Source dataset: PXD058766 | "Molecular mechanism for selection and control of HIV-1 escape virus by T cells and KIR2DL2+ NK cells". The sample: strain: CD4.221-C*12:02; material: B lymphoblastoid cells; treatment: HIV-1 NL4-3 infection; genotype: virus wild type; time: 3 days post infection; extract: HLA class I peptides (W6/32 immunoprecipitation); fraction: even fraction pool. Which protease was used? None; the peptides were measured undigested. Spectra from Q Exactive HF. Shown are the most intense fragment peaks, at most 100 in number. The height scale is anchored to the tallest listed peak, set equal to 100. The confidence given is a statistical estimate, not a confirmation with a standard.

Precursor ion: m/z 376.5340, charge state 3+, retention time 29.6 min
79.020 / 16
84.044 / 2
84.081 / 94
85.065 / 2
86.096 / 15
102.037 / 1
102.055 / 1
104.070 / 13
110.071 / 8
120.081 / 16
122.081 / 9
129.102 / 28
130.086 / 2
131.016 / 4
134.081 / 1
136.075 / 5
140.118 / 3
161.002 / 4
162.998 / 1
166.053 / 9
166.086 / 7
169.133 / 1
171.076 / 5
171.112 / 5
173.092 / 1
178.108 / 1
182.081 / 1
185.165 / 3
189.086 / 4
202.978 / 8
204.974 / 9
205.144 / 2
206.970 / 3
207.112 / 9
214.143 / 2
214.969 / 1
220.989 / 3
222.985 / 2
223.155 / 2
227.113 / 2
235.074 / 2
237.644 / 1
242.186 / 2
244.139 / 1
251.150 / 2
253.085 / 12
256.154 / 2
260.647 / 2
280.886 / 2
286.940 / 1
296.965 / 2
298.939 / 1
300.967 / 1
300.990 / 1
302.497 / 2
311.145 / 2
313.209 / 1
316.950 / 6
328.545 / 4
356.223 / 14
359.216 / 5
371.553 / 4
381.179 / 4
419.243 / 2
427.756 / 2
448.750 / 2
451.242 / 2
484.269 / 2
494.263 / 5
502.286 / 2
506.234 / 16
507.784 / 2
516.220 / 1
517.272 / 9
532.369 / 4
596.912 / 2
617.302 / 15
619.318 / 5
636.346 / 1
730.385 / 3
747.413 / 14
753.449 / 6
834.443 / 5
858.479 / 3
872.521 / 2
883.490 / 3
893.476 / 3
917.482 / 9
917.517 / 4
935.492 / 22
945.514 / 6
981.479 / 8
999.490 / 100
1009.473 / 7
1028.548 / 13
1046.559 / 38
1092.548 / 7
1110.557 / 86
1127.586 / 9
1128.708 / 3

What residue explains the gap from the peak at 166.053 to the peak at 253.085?
It works out to 87.032, which fits serine (S) (residue mass 87.032).

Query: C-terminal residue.
Methionine [M].

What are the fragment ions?
  166.053 y1 +M[Oxidation]
  253.085 y2 +S
  381.179 y3 +K
  494.263 y4 +I
  999.490 y8
  747.413 b6
  102.055 y1-CH4SO
  189.086 y2-CH4SO
  235.074 y2-H2O
  935.492 y8-CH4SO
  981.479 y8-H2O
  178.108 b3-NH3^2
  251.150 b4-H2O^2
  617.302 b5-NH3
  730.385 b6-NH3
  858.479 b7-NH3
  945.514 b8-NH3
  1127.586 precursor
  506.234 int SRFD
  84.081 immonium K-NH3
  86.096 immonium L/I
  120.081 immonium F

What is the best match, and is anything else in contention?
* KSRFDIKSM[Oxidation] (99%)

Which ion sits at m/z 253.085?
mz=253.085; ion=y2; description=the last 2 residues (SM), charge 1+